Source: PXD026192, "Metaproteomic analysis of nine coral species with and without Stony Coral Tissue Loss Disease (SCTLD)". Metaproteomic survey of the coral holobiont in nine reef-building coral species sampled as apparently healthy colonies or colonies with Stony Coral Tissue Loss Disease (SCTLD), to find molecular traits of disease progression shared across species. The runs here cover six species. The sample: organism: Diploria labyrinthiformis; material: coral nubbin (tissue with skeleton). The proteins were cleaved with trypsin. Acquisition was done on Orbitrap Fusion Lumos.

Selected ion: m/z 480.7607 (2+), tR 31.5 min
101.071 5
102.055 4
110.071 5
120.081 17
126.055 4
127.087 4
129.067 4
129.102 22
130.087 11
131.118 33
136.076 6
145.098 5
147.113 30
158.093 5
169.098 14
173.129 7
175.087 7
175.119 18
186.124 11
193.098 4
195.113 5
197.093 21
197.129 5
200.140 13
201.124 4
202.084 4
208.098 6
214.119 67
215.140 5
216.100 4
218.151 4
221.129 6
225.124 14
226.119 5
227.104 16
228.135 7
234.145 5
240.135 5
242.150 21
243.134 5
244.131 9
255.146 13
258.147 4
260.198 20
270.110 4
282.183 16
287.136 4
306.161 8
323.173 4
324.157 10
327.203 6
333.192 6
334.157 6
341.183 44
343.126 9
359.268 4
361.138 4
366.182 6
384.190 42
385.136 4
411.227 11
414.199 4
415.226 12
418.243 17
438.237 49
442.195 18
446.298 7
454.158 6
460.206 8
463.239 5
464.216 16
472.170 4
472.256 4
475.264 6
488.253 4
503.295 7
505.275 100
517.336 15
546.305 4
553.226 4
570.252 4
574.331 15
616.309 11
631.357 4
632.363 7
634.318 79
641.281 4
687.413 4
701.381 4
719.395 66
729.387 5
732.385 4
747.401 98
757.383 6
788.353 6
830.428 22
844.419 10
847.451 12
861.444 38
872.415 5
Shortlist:
1. VNLESGSVR - near certain, 99%
Modified residues: none; Molecular formula: C39H69N13O15; Theoretical neutral mass: 959.5036 Da; Cleavages seen: 6 of 8; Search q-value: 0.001
Marked peaks: 505.28 [y5]; 747.40 [y7]; 634.32 [y6]; 214.12 [b2]; 438.24 [b4-H2O]; 861.44 [y8]; 197.09 [b2-NH3]; 175.12 [y1]; 418.24 [y4]; 225.12 [LE-H2O internal]; 200.14 [NL-CO internal]; 186.12 [a2]; 616.31 [y6-H2O]; 844.42 [y8-NH3]; 244.13 [GSV internal]; 228.14 [NL internal]; 327.20 [b3]; 729.39 [y7-H2O]; 158.09 [y1-NH3]; 243.13 [LE internal]; 215.14 [LE-CO internal]; 226.12 [GSV-H2O internal]; 361.14 [ESGS internal]; 102.06 [E immonium]